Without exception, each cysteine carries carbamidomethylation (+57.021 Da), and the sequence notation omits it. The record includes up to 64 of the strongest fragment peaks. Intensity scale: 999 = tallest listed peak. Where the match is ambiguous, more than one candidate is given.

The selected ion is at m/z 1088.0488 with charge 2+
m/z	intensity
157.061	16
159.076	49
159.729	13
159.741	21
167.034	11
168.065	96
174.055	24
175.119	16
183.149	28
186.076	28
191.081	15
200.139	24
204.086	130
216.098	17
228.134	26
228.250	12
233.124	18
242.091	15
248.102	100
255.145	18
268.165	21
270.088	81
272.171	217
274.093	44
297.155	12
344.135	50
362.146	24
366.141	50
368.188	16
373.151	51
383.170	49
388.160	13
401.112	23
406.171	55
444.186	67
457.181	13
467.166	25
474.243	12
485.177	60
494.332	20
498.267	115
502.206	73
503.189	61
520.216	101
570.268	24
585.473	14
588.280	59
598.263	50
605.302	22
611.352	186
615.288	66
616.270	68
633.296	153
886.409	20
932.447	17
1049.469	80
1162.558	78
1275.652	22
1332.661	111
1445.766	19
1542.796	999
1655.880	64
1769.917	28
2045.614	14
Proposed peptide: SAGW(+3.99)NIPIGLLYCDLPEPR [90%]
Mods: oxidation to kynurenine on W4
Intensity explained: 70%
From protein: Serotransferrin (TF, P02787)
Residues: 144-162
Protein's organism: Homo sapiens
Neutral mass: 2174.083 Da
Order taken from the database: S1-A2, P7-I8, G9-L10, C13-D14, P16-E17
Peak annotations: {"y_13": 1542.796, "y_2": 272.171, "y_5": 611.352, "b_6": 633.296, "y_4": 498.267, "y_11": 1332.661, "b_5": 520.216, "internal GW(+3.99)": 248.102, "y_8": 1049.469, "y_9": 1162.558, "b_5-H2O": 502.206, "b_6-NH3": 616.270, "b_6-H2O": 615.288, "y_14": 1655.880, "b_5-NH3": 503.189, "b_4": 406.171, "b_2": 159.076, "y_15": 1769.917, "internal NI": 228.134, "internal GW(+3.99)N": 362.146, "internal NI-CO": 200.139, "a_6": 605.302, "internal PIG": 268.165, "y_7": 886.409, "internal PIGLL": 494.332, "y_2-NH3": 255.145, "b_3": 216.098, "y_1": 175.119, "b_4-H2O": 388.160}

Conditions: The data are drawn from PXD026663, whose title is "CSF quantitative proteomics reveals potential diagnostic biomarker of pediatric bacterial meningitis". The sample under study is from Homo sapiens. Sample details: material: cerebrospinal fluid. The digest was prepared with trypsin. Mass spectrometer used: Q Exactive. The software merged each recognised isotope cluster into one peak at charge 1.